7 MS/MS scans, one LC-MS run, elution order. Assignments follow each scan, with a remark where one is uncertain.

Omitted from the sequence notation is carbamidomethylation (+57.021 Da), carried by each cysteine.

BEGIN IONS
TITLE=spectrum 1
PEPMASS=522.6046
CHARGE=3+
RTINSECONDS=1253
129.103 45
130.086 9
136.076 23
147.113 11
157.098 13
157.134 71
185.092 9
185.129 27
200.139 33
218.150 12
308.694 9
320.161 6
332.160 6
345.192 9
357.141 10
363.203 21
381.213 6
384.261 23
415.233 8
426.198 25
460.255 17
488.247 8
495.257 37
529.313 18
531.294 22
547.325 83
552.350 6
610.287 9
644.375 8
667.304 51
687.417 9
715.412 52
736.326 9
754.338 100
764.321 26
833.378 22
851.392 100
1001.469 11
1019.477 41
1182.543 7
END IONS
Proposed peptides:
1. ALAKYPAPSGDGGYAK [99%]
Assignments:
y1-H2O 129.103
y1-NH3 130.086
Imm-Y 136.076
y1 147.113
int(PS-CO) 157.098
a2 157.134
int(PS) 185.092
b2 185.129
y2-H2O 200.139
y2 218.150
int(YPA) 332.160
int(PSGD) 357.141
y3-H2O 363.203
y3 381.213
b4 384.261
y9++ 426.198
int(AKYP) 460.255
y5 495.257
b5-H2O 529.313
b5 547.325
y6 610.287
b6 644.375
y7 667.304
a7 687.417
b7 715.412
y8-H2O 736.326
y8 754.338
y9-H2O 833.378
y9 851.392
y11-H2O 1001.469
y11 1019.477
y12 1182.543

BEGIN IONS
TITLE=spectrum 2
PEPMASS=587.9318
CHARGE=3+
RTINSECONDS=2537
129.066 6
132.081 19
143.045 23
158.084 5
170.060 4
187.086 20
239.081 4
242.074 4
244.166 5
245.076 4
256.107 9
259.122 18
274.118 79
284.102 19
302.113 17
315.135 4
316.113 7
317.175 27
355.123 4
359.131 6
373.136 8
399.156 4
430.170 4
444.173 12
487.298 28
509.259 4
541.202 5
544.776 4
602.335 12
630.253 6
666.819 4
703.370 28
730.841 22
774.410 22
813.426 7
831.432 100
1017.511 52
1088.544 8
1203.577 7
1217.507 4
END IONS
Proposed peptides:
1. DWGAEDAWGATDSRPK [99%]
Assignments:
int(GA) 129.066
y2 244.166
int(ED) 245.076
a2 274.118
b2-H2O 284.102
b2 302.113
int(AED) 316.113
b3 359.131
int(GAED) 373.136
b4 430.170
y4 487.298
y9++ 509.259
b5-H2O 541.202
y10++ 544.776
y12++ 666.819
y6 703.370
y14++ 730.841
y7 774.410
y8-H2O 813.426
y8 831.432
y9 1017.511
y10 1088.544
y11 1203.577

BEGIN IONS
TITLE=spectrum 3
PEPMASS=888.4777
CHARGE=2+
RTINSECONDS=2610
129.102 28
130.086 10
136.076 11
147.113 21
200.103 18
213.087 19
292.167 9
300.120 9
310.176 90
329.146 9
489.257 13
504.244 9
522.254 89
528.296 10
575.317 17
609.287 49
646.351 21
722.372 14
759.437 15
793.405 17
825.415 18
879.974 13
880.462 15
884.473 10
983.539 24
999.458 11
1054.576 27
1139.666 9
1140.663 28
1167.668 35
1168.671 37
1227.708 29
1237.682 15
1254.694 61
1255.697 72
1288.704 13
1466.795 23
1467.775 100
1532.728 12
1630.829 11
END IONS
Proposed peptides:
1. NFARPVQAVALSPDYK [99%]
Assignments:
y1-H2O 129.102
y1-NH3 130.086
Imm-Y 136.076
y1 147.113
int(PD) 213.087
y2-H2O 292.167
int(SPD) 300.120
y2 310.176
b4 489.257
y4-H2O 504.244
y4 522.254
y5 609.287
y6 722.372
y7 793.405
b8 884.473
b9 983.539
b10 1054.576
a11 1139.666
b11 1167.668
b11 13C 1168.671
b12 1254.694
b12 13C 1255.697
Likely also present: AQEATQGGYVKGDEETLELAGGAGSVK/3 at m/z 889.10, with b2 200.103, b3 329.146, y7 575.317, y8 646.351, y9 759.437

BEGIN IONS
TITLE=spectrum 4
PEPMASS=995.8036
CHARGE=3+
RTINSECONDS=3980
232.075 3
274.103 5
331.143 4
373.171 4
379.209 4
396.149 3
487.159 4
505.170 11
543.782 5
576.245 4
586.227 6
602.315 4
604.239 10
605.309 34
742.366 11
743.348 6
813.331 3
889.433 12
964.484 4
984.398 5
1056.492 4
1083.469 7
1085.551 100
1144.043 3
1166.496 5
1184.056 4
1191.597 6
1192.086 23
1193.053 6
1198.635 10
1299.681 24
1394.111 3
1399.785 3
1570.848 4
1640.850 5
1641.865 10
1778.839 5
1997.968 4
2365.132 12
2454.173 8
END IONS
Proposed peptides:
1. VTGDCAPGTEANGDAGNVTLPVFHPEFGR [90%]
Assignments:
int(CA) 232.075
int(TGD) 274.103
b4 373.171
y3 379.209
a6 576.245
b6-H2O 586.227
b6 604.239
y5 605.309
y6 742.366
y7 889.433
y9 1085.551
y10 1198.635
y11 1299.681
y15 1640.850
y19 1997.968
y23-NH3 2365.132

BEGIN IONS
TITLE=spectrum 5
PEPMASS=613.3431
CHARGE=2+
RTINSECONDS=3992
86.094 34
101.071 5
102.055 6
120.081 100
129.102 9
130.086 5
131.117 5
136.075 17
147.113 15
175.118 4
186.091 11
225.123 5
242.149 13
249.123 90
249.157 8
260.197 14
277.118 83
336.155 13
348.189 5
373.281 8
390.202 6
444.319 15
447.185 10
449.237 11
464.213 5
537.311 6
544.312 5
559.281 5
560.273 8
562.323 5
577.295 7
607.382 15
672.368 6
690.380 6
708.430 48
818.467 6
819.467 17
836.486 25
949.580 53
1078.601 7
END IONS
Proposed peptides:
1. FELQTYALLK [99%]
Assignments:
Imm-L/I 86.094
Imm-Q 101.071
Imm-E 102.055
Imm-F 120.081
y1-H2O 129.102
y1-NH3 130.086
Imm-Y 136.075
y1 147.113
int(LQ) 242.149
a2 249.123
y2 260.197
b2 277.118
int(TYA) 336.155
int(YAL) 348.189
y3 373.281
b3 390.202
y4 444.319
int(TYAL) 449.237
int(QTYA) 464.213
y5 607.382
y6 708.430
y7-NH3 819.467
y7 836.486
y8 949.580

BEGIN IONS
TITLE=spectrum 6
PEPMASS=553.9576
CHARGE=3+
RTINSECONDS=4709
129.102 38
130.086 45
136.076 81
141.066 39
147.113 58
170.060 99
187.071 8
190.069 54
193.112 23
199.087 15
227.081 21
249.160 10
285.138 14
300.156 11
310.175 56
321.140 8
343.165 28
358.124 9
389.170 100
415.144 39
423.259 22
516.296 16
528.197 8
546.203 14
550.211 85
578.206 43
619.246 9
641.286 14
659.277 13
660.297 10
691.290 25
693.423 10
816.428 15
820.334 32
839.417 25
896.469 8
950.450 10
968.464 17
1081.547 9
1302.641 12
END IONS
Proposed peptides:
1. VPFIMANAPEGWSLK [60%]
Assignments:
y1-H2O 129.102
y1-NH3 130.086
y1 147.113
y7 816.428

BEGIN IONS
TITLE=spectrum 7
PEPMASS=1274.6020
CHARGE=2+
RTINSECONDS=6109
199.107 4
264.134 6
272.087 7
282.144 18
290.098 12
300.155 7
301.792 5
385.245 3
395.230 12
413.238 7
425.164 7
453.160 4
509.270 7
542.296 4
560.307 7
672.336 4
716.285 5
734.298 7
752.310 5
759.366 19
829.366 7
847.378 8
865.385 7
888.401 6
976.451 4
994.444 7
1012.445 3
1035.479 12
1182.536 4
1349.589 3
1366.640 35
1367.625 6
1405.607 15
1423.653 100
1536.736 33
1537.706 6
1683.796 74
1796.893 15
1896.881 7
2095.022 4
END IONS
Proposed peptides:
1. SSDYPTTIFIGPSFFESYNTFK [99%]
Assignments:
int(PT) 199.107
b3-H2O 272.087
int(PTT-H2O) 282.144
b3 290.098
int(PTT) 300.155
y3 395.230
int(PTTI) 413.238
a4 425.164
b4 453.160
y4 509.270
int(PTTIF) 560.307
y5 672.336
b7-H2O 734.298
b7 752.310
y6 759.366
b8-H2O 847.378
b8 865.385
y7 888.401
b9-H2O 994.444
b9 1012.445
y8 1035.479
y9 1182.536
y11-NH3 1349.589
b13 1366.640
y12 1423.653
y13 1536.736
y14 1683.796
y15 1796.893

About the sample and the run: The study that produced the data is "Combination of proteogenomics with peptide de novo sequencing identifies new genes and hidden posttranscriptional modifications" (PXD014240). The material is from Sordaria macrospora. Sample details: strain: R19027 (wild type); genotype: wild type; genome: PRJNA391581; material: mycelium; time: 7 days; medium: BMM liquid medium; method: trypsin digestion, pH 8. Protein digestion was performed with trypsin.